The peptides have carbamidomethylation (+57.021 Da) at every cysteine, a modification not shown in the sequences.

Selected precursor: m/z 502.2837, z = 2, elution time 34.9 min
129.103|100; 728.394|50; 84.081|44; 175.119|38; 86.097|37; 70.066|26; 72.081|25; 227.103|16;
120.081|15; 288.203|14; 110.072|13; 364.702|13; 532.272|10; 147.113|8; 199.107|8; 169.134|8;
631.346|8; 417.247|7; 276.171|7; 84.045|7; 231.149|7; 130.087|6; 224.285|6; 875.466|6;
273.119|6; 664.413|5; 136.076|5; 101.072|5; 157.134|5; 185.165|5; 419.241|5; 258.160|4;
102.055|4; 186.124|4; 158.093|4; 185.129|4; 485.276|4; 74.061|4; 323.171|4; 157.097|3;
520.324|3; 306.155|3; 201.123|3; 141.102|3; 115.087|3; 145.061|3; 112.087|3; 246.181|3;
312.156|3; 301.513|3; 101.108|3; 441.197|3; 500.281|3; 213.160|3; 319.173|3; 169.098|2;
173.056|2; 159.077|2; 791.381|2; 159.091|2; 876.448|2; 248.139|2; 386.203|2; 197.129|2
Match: KFPVDELR (very strong, 99%)
Calculated monoisotopic mass: 1002.5498 Da; Precursor error: +3.0 ppm; Explained intensity: 56%; Measured neutral mass: 1002.553 Da; Order taken from the database: none
Annotated peaks:
- P immonium, 70.066
- V immonium, 72.081
- E-H2O immonium, 84.045
- K-NH3 immonium, 84.081
- L/I immonium, 86.097
- a1, 101.108
- E immonium, 102.055
- R-NH3 immonium, 112.087
- F immonium, 120.081
- y1-NH3, 158.093
- PV-CO internal, 169.134
- y1, 175.119
- PV internal, 197.129
- b2-H2O, 258.160
- b2, 276.171
- y2, 288.203
- PVD internal, 312.156
- y6++, 364.702
- y3, 417.247
- PVDE internal, 441.197
- y4, 532.272
- y5, 631.346
- y6, 728.394
- y7, 875.466

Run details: The sample under study is from Streptomyces peucetius subsp. caesius. Proteolytic enzyme: trypsin. Instrument used: Q Exactive HF. Fragmentation used: HCD.